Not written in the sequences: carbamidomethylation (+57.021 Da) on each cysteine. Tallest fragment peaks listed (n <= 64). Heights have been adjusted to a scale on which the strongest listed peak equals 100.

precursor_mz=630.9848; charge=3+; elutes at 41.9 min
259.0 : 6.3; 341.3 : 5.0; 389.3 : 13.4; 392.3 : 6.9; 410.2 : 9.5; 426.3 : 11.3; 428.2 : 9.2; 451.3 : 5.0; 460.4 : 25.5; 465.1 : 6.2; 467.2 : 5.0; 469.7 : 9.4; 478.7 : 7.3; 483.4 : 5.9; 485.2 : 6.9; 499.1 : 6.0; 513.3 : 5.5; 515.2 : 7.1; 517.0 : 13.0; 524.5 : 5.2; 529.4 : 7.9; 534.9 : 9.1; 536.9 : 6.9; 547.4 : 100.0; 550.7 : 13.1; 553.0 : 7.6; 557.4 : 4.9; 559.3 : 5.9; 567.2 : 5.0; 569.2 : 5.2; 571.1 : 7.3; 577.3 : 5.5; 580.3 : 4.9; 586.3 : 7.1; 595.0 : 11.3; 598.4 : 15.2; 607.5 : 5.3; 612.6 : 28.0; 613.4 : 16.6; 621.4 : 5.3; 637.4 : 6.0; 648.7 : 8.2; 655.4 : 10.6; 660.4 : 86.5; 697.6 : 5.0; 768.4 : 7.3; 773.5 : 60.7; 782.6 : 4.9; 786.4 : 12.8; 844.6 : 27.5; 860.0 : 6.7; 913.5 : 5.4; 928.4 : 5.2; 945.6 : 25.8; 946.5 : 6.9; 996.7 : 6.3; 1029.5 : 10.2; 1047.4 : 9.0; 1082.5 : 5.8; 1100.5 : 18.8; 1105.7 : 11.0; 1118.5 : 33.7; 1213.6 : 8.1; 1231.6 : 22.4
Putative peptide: DGPSAGIGMCTALISALTR
Confidence: 0.99
Next best: none found
PTMs: only the fixed ones
Precursor mass error: -0.7 ppm
Explained intensity: 68%
Bond coverage: 13 of 18
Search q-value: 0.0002
Neutral mass: 1889.933 Da
Order taken from the database: D1-G2, P3-A5, L17-R19
Peak identities: 389.3 [y3]; 460.4 [y4]; 547.4 [y5]; 660.4 [y6]; 773.5 [y7]; 844.6 [y8]; 945.6 [y9]; 1105.7 [y10]; 860.0 [y17++]; 428.2 [b5]; 485.2 [b6]; 598.4 [b7]; 655.4 [b8]; 786.4 [b9]; 1047.4 [b11]; 1118.5 [b12]; 1231.6 [b13]; 529.4 [y5-H2O]; 410.2 [b5-H2O]; 467.2 [b6-H2O]; 580.3 [b7-H2O]; 637.4 [b8-H2O]; 928.4 [b10-H2O]; 1029.5 [b11-H2O]; 515.2 [b11-H2O++]; 1100.5 [b12-H2O]; 550.7 [b12-H2O++]; 1213.6 [b13-H2O]

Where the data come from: Sample conditions: run type: fraction series; organism: Candidatus Nanohaloarchaeum antarcticus with Halorubrum lacusprofundi (enrichment co-culture); material: cells (whole cell protein extract); extract: SDS-PAGE gel slice, in-gel trypsin digest; fraction: gel slice 95-175 kDa. Digestion of the proteins employed trypsin. Measured on Orbitrap Fusion Lumos. MS2 resolution: low (0.5 m/z tolerance).